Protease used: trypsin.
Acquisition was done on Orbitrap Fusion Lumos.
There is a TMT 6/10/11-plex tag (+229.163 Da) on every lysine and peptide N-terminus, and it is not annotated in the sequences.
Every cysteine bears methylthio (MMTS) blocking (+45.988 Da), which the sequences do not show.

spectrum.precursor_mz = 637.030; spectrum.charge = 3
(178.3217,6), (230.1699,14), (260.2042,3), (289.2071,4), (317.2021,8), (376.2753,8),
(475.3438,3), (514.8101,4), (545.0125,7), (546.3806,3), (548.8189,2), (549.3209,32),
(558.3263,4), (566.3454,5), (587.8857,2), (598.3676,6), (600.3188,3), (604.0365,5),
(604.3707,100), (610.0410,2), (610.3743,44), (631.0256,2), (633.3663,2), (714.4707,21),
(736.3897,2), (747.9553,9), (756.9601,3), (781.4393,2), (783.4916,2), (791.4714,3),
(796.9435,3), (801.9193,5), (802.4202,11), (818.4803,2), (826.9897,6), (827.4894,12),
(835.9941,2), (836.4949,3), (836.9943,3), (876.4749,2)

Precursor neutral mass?
A neutral mass of 1908.068 Da follows from (m/z − 1.00728) × 3.

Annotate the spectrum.
- 376.2753: y1 +K
- 475.3438: y2 +V
- 546.3806: y3 +A
- 714.4707: y5 +PA
- 796.9435: y11++
- 317.2021: b1 +S
- 600.3188: b4 +PGE
- 514.8101: b6++ +AK
- 783.4916: y6-H3PO4
- 747.9553: y11-H3PO4++
- 549.3209: b7-H3PO4++
- 633.3663: b9-H3PO4++
- 289.2071: a1
- 604.3707: precursor-H3PO4+++
- 631.0256: precursor-H2O+++
- 230.1699: intact tag

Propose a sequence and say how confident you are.
1) SPGEAKS[+79.9663]PAAVK [0.99]

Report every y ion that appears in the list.
y1, y2, y3, y5 and y11.

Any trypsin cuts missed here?
Count: 1. Location: after K6.

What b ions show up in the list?
b1, b4 and b6.

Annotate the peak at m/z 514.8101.
The m/z 514.8101 peak is b6++, meaning the first 6 residues (SPGEAK), charge 2+.